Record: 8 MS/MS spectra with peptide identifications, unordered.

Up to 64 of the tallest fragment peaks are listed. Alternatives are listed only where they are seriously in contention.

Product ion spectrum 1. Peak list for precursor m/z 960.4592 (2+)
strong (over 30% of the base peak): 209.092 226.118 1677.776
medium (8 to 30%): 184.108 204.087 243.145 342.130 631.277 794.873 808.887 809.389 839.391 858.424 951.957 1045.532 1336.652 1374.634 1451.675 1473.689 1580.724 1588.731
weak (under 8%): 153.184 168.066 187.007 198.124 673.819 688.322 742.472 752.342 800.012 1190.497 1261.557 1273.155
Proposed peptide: NKPEDYQGGRTGEAIVDA (fairly high)
Cleavages seen: 8 of 17
Protein's organism: Mus musculus
What each peak is: y11 at 1045.532, y13 at 1336.652, y14 at 1451.675, y15 at 1580.724, y16 at 1677.776, y16(2+) at 839.391, b2 at 243.145, b14(2+) at 752.342, b15(2+) at 808.887, b16(2+) at 858.424, b2-NH3 at 226.118, PED internal at 342.130

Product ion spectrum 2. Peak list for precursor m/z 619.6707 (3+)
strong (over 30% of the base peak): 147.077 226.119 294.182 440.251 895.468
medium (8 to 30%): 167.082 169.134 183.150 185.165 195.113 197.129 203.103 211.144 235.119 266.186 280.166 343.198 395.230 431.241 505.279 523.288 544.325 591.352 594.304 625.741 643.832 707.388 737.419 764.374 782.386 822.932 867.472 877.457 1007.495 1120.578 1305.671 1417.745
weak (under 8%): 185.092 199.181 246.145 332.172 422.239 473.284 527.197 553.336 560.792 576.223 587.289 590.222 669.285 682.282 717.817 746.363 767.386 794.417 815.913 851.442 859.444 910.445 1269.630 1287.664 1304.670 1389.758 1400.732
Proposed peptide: LPPHVYSTPQPSLPPVQ (high)
Cleavages seen: 11 of 16
Protein's organism: Mus musculus
What each peak is: y1 at 147.077, y2 at 246.145, y3 at 343.198, y4 at 440.251, y5 at 553.336, y7 at 737.419, b2 at 211.144, b5 at 544.325, b6 at 707.388, b7 at 794.417, b8 at 895.468, b10 at 1120.578, b10(2+) at 560.792, b12 at 1304.670, b13 at 1417.745, y4-H2O at 422.239, b8-H2O at 877.457, b12-H2O(2+) at 643.832, b13-NH3 at 1400.732, a2 at 183.150, a8 at 867.472, a13 at 1389.758, PS-H2O internal at 167.082, PV-CO internal at 169.134, PS internal at 185.092, PP internal at 195.113, PV internal at 197.129, PQ internal at 226.119, PH internal at 235.119, PPV internal at 294.182, PPH internal at 332.172, PSLP internal at 395.230, PPHV internal at 431.241, PQPSL internal at 523.288, PSLPPV internal at 591.352, PPHVY internal at 594.304

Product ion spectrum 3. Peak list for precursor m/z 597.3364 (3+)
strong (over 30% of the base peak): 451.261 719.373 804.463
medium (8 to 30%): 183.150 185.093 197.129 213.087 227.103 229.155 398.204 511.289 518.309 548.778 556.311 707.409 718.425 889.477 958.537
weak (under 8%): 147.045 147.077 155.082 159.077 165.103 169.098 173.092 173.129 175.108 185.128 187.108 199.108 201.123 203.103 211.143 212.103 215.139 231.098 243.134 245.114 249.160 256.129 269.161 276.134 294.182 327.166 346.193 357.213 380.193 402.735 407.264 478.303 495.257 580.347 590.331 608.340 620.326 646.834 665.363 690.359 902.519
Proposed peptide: ADIKQYIGPPSAAAIFK (high)
Cleavages seen: 9 of 16
Protein's organism: Mus musculus
What each peak is: y2 at 294.182, y3 at 407.264, y4 at 478.303, y7 at 707.409, y8 at 804.463, y8(2+) at 402.735, y9(2+) at 451.261, y10 at 958.537, b5 at 556.311, b6 at 719.373, b8 at 889.477, a2 at 159.077, GP internal at 155.082, PS internal at 185.093, AI internal at 185.128, PSA internal at 256.129, PSAA internal at 327.166, DIK internal at 357.213, PSAAA internal at 398.204, PPSAAA internal at 495.257, PSAAAI internal at 511.289

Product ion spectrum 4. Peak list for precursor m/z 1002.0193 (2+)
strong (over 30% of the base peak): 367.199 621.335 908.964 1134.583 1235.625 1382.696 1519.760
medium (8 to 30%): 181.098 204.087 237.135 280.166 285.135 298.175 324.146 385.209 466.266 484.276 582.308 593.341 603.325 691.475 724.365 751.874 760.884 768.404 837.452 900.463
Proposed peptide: VSPTVHFTPAEISRSVFE (fairly high)
Cleavages seen: 8 of 17
Protein's organism: Mus musculus
What each peak is: y6 at 724.365, y7 at 837.452, y10 at 1134.583, y11 at 1235.625, y12 at 1382.696, y13 at 1519.760, y16(2+) at 908.964, b4 at 385.209, b5 at 484.276, b6 at 621.335, b7 at 768.404, y13-NH3(2+) at 751.874, y16-NH3(2+) at 900.463, b4-H2O at 367.199, b5-H2O at 466.266, b6-H2O at 603.325, a6 at 593.341, VH internal at 237.135, PTV-H2O internal at 280.166, HF internal at 285.135, PTV internal at 298.175, PTVHF internal at 582.308

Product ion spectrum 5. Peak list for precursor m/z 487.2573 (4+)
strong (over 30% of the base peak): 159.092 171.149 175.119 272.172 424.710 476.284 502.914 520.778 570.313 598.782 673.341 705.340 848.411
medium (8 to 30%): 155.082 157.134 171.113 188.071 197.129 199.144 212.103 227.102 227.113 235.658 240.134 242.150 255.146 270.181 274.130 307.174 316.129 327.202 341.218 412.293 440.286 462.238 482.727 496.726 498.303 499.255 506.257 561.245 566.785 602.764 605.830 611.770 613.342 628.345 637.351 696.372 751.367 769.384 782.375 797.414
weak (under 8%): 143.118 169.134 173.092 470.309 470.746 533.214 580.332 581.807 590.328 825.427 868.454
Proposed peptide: VVALGPGGVSM(ox)DEKKKEW (fairly high)
Cleavages seen: 8 of 17
Protein's organism: Mus musculus
What each peak is: y3 at 462.238, y4 at 590.328, y9(2+) at 598.782, y12(2+) at 705.340, y13(3+) at 502.914, y14(2+) at 782.375, b2 at 199.144, b3 at 270.181, b5 at 440.286, y2-H2O at 316.129, y9-CH4SO(2+) at 566.785, y12-CH4SO(2+) at 673.341, a2 at 171.149, a5 at 412.293, GPG internal at 212.103, ALG internal at 242.150, VALG internal at 341.218, imm(W) at 159.092

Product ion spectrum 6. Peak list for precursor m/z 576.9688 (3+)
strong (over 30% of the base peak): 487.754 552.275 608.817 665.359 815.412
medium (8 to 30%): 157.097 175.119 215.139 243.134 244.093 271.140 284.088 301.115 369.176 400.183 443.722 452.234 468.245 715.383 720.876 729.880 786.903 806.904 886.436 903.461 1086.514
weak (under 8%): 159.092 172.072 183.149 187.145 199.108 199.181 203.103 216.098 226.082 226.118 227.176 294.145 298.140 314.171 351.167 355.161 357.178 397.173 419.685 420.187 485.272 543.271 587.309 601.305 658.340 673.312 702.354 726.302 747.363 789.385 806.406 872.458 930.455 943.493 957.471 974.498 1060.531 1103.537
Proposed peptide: VGNEIIEAPMAWRSR (high)
Cleavages seen: 10 of 14
Protein's organism: Mus musculus
What each peak is: y1 at 175.119, y6 at 806.406, y7 at 903.461, y7(2+) at 452.234, y8 at 974.498, y8(2+) at 487.754, y9 at 1103.537, y9(2+) at 552.275, y10(2+) at 608.817, y11(2+) at 665.359, y12(2+) at 729.880, y13(2+) at 786.903, y14(2+) at 815.412, b2 at 157.097, b3 at 271.140, b4 at 400.183, y4-NH3 at 587.309, y5-NH3 at 658.340, y6-NH3 at 789.385, y7-NH3 at 886.436, y7-NH3(2+) at 443.722, y8-NH3 at 957.471, y9-NH3 at 1086.514, y9-H2O(2+) at 543.271, y12-H2O(2+) at 720.876, y14-NH3(2+) at 806.904, GN internal at 172.072, II-CO internal at 199.181, EI-CO internal at 215.139, NE-CO internal at 216.098, NE-H2O internal at 226.082, II internal at 227.176, EI internal at 243.134, NE internal at 244.093, EAP internal at 298.140, GNE internal at 301.115, IEA internal at 314.171, NEI internal at 357.178, imm(W) at 159.092

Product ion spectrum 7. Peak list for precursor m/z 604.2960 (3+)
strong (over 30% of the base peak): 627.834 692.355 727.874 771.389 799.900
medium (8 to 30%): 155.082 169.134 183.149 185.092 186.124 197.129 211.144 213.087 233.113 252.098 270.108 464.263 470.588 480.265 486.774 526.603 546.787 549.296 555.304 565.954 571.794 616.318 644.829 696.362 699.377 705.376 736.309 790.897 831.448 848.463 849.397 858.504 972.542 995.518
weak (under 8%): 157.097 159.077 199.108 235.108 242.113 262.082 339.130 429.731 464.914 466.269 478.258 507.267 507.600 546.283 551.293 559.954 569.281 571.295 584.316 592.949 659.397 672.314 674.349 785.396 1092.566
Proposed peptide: DPGSAESYRSPLAARYA (high)
Cleavages seen: 9 of 16
Protein's organism: Mus musculus
What each peak is: y5 at 551.293, y8 at 848.463, y10(2+) at 584.316, y11(2+) at 627.834, y12(2+) at 692.355, y13(2+) at 727.874, y14(2+) at 771.389, y15(2+) at 799.900, y16(3+) at 565.954, b2 at 213.087, b3 at 270.108, y2-H2O at 235.108, y15-H2O(2+) at 790.897, b3-H2O at 252.098, b4-H2O at 339.130, a2 at 185.092, a3 at 242.113, PG internal at 155.082, SA internal at 159.077, PL-CO internal at 183.149, PL internal at 211.144

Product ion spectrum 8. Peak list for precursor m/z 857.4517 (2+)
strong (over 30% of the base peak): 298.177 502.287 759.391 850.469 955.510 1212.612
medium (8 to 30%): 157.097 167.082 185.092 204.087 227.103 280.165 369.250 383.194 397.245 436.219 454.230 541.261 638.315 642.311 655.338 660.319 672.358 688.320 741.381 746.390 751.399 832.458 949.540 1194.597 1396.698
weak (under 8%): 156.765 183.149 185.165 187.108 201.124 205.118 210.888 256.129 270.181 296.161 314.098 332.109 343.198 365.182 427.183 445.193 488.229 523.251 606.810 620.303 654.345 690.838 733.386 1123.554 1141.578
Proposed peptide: VKDSELSPPTSAPSLVS (high)
Cleavages seen: 8 of 16
Protein's organism: Mus musculus
What each peak is: y2 at 205.118, y5 at 502.287, y10 at 955.510, b3 at 343.198, b6 at 672.358, b7 at 759.391, b11 at 1141.578, b12 at 1212.612, b12(2+) at 606.810, b13(2+) at 655.338, b14 at 1396.698, y2-H2O at 187.108, b5-H2O at 541.261, b6-H2O at 654.345, b7-H2O at 741.381, b11-H2O at 1123.554, b12-H2O at 1194.597, b15-H2O(2+) at 746.390, SP-CO internal at 157.097, SP-H2O internal at 167.082, SP internal at 185.092, LS internal at 201.124, SAP internal at 256.129, LSP-H2O internal at 280.165, PPT internal at 296.161, LSP internal at 298.177, DSE-H2O internal at 314.098, DSE internal at 332.109, SPPT internal at 383.194, PSLV internal at 397.245, DSEL internal at 445.193, PPTSA internal at 454.230

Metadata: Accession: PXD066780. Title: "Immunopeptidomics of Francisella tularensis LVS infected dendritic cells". These peptides were analyzed without prior protease digestion. The spectra were recorded on Q Exactive.